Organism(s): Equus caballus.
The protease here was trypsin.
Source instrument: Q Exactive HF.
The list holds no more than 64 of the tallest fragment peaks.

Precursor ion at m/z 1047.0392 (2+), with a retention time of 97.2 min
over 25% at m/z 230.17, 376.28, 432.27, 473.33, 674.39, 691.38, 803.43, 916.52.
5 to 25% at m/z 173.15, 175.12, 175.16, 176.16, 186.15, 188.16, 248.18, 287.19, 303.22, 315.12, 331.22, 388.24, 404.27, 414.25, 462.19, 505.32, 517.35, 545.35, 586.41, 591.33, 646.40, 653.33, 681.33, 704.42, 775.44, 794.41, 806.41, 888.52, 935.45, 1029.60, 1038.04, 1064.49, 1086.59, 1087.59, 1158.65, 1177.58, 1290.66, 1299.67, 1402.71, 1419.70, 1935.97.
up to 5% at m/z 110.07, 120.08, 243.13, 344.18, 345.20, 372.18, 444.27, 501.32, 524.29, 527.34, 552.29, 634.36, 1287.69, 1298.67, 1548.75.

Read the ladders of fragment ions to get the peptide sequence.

Precursor m/z 1047.0392 at 2+ works out to 2092.064 Da neutral mass.

y ladder, read from the C-terminal end, beginning with water plus a proton (19.018):
y1 376.28: +357.26 = K(+229.16)
y2 505.32: +129.04 = E
y3 634.36: +129.04 = E
y4 691.38: +57.02 = G
y5 806.41: +115.03 = D
y6 935.45: +129.04 = E
y7 1064.49: +129.04 = E
y8 1177.58: +113.09 = L/I
y9 1290.66: +113.08 = L/I
y10 1419.70: +129.04 = E
y11 1548.75: +129.05 = E
Subtracting the last y ion from MH+: 544.32 = a gap of unknown composition

b series, N-terminal end first, starting from the mass of a proton (1.007):
b1 331.22: +330.21 = T with the terminal +229.16
b2 432.27: +101.05 = T
b3 545.35: +113.08 = L/I
b4 674.39: +129.04 = E
b5 803.43: +129.04 = E
b6 916.52: +113.09 = L/I
b7 1029.60: +113.08 = L/I
b8 1158.65: +129.05 = E
b9 1287.69: +129.04 = E
b10 1402.71: +115.02 = D

The matched peptide is (tmt)-TTLEELLEEDGEEK(tmt), calculated mass 2092.083 Da. The steps do not tell L from I, so the letters chosen there are not shown by the ladders.

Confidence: 99%
Assigned peaks: [(230.17, "cleaved tag"), (243.13, "int LE"), (303.22, "a1+"), (331.22, "b1+"), (344.18, "int TLE"), (372.18, "int LEE"), (376.28, "y1+"), (404.27, "a2+"), (414.25, "b2-H2O+"), (432.27, "b2+"), (505.32, "y2+"), (517.35, "a3+"), (527.34, "b3-H2O+"), (545.35, "b3+"), (634.36, "y3+"), (646.40, "a4+"), (674.39, "b4+"), (691.38, "y4+"), (775.44, "a5+"), (803.43, "b5+"), (806.41, "y5+"), (888.52, "a6+"), (916.52, "b6+"), (935.45, "y6+"), (1029.60, "b7+"), (1038.04, "precursor-H2O++"), (1064.49, "y7+"), (1158.65, "b8+"), (1177.58, "y8+"), (1287.69, "b9+"), (1290.66, "y9+"), (1402.71, "b10+"), (1419.70, "y10+"), (1548.75, "y11+")]